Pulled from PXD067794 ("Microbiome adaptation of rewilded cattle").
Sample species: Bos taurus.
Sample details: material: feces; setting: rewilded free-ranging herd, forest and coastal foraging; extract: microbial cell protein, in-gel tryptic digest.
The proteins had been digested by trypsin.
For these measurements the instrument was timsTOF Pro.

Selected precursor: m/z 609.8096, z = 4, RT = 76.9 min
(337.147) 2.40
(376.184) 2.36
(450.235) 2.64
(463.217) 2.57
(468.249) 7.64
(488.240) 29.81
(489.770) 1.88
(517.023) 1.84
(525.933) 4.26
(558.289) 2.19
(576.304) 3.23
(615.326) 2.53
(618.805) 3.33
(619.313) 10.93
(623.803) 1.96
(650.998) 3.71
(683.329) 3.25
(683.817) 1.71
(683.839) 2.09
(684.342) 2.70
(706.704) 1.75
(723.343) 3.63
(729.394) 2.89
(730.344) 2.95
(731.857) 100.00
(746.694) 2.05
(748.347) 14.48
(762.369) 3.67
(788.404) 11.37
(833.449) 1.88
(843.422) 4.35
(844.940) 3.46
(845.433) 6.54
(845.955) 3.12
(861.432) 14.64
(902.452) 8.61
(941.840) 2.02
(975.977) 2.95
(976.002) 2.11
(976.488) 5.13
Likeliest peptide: EGVSLFDLLPEEESLRHYFR, 90%
Modifications: none
Theoretical neutral mass: 2435.2121 Da
Error: -1.2 ppm
Explained intensity: 79%
Cleavages seen: 9 of 19
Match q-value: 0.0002
Protein: Carbonic anhydrase 4 (CA4, Q95323)
Location: 200-219
Neutral mass: 2435.209 Da
Matched peaks:
(337.147) 2.40 <?>
(376.184) 2.36 <internal-LFD>
(450.235) 2.64 <?>
(463.217) 2.57 <internal-SLFD>
(468.249) 7.64 <b(5)-H2O>
(488.240) 29.81 <y(11) 3+>
(489.770) 1.88 <y(7) 2+>
(517.023) 1.84 <?>
(525.933) 4.26 <y(12) 3+>
(558.289) 2.19 <?>
(576.304) 3.23 <?>
(615.326) 2.53 <?>
(618.805) 3.33 <y(9) 2+>
(619.313) 10.93 <?>
(623.803) 1.96 <?>
(650.998) 3.71 <y(15) 3+>
(683.329) 3.25 <y(10) 2+>
(683.817) 1.71 <?>
(683.839) 2.09 <?>
(684.342) 2.70 <?>
(706.704) 1.75 <?>
(723.343) 3.63 <y(11)-NH3 2+>
(729.394) 2.89 <?>
(730.344) 2.95 <b(7)-H2O>
(731.857) 100.00 <y(11) 2+>
(746.694) 2.05 <?>
(748.347) 14.48 <b(7)>
(762.369) 3.67 <?>
(788.404) 11.37 <y(12) 2+>
(833.449) 1.88 <?>
(843.422) 4.35 <b(8)-H2O>
(844.940) 3.46 <y(13) 2+>
(845.433) 6.54 <?>
(845.955) 3.12 <?>
(861.432) 14.64 <b(8)>
(902.452) 8.61 <y(14) 2+>
(941.840) 2.02 <?>
(975.977) 2.95 <y(15) 2+>
(976.002) 2.11 <?>
(976.488) 5.13 <b(17) 2+>